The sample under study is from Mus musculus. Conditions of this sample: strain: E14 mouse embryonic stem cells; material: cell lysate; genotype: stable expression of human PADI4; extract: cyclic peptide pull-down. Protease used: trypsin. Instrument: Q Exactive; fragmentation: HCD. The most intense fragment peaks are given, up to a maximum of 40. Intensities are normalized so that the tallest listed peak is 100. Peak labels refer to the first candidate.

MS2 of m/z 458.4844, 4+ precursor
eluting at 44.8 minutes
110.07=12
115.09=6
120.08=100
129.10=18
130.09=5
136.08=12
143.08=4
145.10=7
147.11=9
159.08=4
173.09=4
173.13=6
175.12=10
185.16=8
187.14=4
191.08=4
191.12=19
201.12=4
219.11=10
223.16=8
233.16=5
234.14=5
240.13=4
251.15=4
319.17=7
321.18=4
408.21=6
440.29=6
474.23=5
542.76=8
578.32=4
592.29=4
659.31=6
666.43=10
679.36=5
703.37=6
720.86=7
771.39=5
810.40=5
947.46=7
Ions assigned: 110.07 imm. H, 115.09 int. AA-CO, 120.08 imm. F, 129.10 y1-H2O, 130.09 y1-NH3, 143.08 int. AA, 145.10 int. AT-CO, 147.11 y1, 159.08 int. TG, 173.09 int. AT, 173.13 int. SL-CO, 191.12 a2, 201.12 int. SL, 219.11 b2, 234.14 y2, 321.18 y3, 408.21 y4, 474.23 y9²⁺, 542.76 y10²⁺, 578.32 y6, 592.29 y11²⁺, 679.36 y7, 720.86 y14²⁺, 771.39 y15²⁺, 810.40 y8, 947.46 y9
Top hit: FAATGSLVHHMTGLSSSK (99%)
Modifications: none
Chemical formula: C79H127N23O25S
Calculated monoisotopic mass: 1829.9094 Da
Precursor error: -0.5 ppm
Explained intensity: 75%
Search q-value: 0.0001